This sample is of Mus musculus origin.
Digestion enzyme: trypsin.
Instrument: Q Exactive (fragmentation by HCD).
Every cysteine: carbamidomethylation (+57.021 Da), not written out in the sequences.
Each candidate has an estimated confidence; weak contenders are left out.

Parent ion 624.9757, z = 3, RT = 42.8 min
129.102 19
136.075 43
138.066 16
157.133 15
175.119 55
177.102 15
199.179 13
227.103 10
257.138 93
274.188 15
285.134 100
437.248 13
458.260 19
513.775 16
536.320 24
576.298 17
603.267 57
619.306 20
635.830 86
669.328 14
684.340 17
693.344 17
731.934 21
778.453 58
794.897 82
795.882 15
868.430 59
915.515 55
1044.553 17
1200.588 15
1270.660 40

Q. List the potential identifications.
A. HFGFNPEEHK(+114.04)VYVR (prob. 0.99)

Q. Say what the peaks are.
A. 136.075 is immonium Y, 175.119 is y_1, 227.103 is int PE, 257.138 is a_2, 274.188 is y_2, 285.134 is b_2, 437.248 is y_3, 458.260 is y_6++, 513.775 is y_7-H2O++, 536.320 is y_4, 603.267 is b_5, 619.306 is parent-NH3+++, 635.830 is y_9++, 684.340 is y_10-NH3++, 778.453 is y_5, 794.897 is y_12++, 868.430 is y_13++, 915.515 is y_6, 1044.553 is y_7, 1270.660 is y_9

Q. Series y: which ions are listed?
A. y1, y2, y3, y4, y5, y6, y7, y9, y12 and y13.